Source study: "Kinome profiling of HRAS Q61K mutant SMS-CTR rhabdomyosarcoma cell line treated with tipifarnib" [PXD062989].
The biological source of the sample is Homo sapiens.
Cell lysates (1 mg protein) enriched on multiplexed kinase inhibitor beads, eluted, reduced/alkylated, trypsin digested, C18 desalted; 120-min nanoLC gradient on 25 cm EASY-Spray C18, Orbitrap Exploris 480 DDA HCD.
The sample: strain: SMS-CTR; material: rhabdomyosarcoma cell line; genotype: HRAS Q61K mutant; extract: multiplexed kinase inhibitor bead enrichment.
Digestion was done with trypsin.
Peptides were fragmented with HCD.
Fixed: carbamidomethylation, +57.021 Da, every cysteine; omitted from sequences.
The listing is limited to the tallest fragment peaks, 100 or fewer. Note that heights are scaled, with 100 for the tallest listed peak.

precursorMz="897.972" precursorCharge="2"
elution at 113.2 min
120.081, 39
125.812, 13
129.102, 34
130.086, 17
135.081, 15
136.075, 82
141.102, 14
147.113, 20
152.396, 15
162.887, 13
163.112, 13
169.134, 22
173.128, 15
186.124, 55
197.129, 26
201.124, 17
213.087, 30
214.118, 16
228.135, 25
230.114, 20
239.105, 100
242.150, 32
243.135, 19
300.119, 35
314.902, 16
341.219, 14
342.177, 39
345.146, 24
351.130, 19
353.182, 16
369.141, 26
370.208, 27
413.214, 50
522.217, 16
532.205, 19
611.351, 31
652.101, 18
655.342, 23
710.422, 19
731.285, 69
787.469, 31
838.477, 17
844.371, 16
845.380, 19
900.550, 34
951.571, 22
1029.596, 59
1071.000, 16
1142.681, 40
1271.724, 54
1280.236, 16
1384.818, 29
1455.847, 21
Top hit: IQQQIVQLLPDSSYY
Assignment confidence: secure, 99%
Could also be: none
Formula: C82H127N19O26
Calculated mass: 1793.9200 Da
Cleavages seen: 8 of 14
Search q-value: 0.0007
Protein: Importin-8 (IPO8, O15397)
Protein positions: 182-196
Species: Homo sapiens
Termini: one end was not made by the enzyme
Stretches of unproven order: I1-Q2, Q4-I5, P10-S13
Identified fragments:
345.146	y2
731.285	y6
844.371	y7
242.150	b2
370.208	b3
611.351	b5
710.422	b6
838.477	b7
951.571	b8
353.182	b3-17
300.119	internal PDS
341.219	internal QIV
136.075	immonium Y